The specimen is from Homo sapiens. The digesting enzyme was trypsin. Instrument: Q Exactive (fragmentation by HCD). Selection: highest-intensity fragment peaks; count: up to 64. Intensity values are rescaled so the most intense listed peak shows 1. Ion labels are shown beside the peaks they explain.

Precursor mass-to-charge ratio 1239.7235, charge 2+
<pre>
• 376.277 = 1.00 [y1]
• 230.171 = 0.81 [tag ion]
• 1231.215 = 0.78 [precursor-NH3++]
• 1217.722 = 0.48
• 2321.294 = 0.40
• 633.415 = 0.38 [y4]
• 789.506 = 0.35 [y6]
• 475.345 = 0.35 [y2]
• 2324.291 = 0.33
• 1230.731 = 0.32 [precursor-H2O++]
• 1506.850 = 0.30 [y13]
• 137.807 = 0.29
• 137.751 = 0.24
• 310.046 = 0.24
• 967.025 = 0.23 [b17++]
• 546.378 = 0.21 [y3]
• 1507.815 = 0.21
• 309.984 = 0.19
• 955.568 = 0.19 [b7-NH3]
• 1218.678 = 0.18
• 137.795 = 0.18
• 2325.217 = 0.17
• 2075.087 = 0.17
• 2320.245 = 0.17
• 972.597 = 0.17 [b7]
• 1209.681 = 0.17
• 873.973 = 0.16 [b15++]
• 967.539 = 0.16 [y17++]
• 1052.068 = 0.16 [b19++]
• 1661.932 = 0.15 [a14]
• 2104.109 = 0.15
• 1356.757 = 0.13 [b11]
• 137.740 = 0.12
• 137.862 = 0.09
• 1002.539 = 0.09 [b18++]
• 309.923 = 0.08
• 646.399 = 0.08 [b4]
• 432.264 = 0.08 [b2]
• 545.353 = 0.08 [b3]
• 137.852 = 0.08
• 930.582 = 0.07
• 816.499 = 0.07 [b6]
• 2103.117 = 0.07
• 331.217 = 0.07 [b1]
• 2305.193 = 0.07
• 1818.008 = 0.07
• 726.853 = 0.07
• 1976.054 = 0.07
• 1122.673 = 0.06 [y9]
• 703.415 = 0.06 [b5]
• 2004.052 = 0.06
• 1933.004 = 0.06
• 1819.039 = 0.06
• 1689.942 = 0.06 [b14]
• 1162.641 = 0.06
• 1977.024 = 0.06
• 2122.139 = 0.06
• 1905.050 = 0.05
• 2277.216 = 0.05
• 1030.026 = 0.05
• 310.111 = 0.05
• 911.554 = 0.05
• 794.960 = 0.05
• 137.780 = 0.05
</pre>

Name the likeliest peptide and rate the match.
(tmt)-TTLTGLRPGTEYGIGVSAVK(tmt), 99%

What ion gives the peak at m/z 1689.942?
m/z: 1689.942 | Ion: b14 | Description: the first 14 residues (TTLTGLRPGTEYGI), charge 1+

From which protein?
Tenascin (TNC, P24821), residues 950 to 969.